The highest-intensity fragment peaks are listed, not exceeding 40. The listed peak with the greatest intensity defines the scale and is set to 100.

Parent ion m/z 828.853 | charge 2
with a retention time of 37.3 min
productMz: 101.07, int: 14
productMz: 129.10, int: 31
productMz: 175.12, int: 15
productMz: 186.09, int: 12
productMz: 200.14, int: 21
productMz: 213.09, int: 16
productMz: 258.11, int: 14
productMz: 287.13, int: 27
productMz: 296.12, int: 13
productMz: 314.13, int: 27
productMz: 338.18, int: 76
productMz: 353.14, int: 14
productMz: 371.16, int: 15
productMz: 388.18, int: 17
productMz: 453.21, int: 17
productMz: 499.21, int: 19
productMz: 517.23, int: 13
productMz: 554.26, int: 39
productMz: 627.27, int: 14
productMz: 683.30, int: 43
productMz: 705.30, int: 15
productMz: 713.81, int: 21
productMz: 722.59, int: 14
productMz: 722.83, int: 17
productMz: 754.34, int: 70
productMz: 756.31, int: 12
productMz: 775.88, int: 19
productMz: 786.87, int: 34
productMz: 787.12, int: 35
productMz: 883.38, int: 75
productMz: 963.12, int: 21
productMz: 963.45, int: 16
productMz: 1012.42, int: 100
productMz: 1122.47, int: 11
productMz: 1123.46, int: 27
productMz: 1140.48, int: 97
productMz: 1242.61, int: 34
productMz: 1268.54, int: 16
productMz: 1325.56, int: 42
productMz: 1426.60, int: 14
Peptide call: ETTGQQEEAETDYR (confident)
Monoisotopic mass: 1655.6911 Da; Bond coverage: 12 of 13; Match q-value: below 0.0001; Precursor neutral mass: 1655.691 Da; Order taken from the database: E1-T2
Annotated peaks:
| m/z | ion |
|---|---|
| 101.07 | imm(Q) |
| 175.12 | y1 |
| 186.09 | internal GQ |
| 213.09 | b2-H2O |
| 258.11 | internal QE |
| 287.13 | internal TGQ |
| 314.13 | b3-H2O |
| 338.18 | y2 |
| 371.16 | b4-H2O |
| 388.18 | internal TTGQ |
| 453.21 | y3 |
| 499.21 | b5-H2O |
| 517.23 | b5 |
| 554.26 | y4 |
| 627.27 | b6-H2O |
| 683.30 | y5 |
| 705.30 | y12-NH3^2 |
| 713.81 | y12^2 |
| 754.34 | y6 |
| 756.31 | b7-H2O |
| 883.38 | y7 |
| 1012.42 | y8 |
| 1122.47 | y9-H2O |
| 1123.46 | y9-NH3 |
| 1140.48 | y9 |
| 1268.54 | y10 |
| 1325.56 | y11 |
| 1426.60 | y12 |

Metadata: Proteolysis: trypsin. MS2 spectra: HCD, acquired on Orbitrap Exploris 480.